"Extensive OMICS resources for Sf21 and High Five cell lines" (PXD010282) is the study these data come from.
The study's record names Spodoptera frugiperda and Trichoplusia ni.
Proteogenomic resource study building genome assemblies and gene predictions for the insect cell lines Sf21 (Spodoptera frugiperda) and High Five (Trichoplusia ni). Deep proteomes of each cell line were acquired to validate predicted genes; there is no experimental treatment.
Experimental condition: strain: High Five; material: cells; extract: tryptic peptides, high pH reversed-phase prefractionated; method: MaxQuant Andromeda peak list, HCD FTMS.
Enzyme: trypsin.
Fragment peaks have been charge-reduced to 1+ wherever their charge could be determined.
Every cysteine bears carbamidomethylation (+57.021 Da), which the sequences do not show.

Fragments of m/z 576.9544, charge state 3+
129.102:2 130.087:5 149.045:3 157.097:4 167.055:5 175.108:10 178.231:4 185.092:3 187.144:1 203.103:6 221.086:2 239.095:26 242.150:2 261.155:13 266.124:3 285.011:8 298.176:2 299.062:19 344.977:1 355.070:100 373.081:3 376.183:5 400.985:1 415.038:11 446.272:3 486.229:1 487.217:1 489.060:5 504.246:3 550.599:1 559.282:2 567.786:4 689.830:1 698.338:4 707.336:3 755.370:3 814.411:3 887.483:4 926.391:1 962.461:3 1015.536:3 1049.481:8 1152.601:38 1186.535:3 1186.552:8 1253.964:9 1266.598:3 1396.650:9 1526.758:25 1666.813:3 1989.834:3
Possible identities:
* TTIQVHSGSSNLQN(+0.98)NK (95%)
Elemental formula: C70H117N23O28; Calculated monoisotopic mass: 1727.8438 Da; Precursor error: -1.4 ppm; Matched intensity: 30%; Stretches of unproven order: Q4-V5, G8-L12, N15-K16
Peak annotations: 1526.758 y14, 261.155 y2, 175.108 a2, 1396.650 y13-NH3, 1186.552 y11, 1049.481 y10, 203.103 b2, 130.087 y1-NH3, 376.183 y3, 698.338 y13-H2O++, 707.336 y13++, 185.092 b2-H2O, 755.370 y14-NH3++, 814.411 y15++, 504.246 y4, 962.461 y9, 129.102 y1-H2O, 298.176 b3-H2O, 487.217 y4-NH3, 486.229 y4-H2O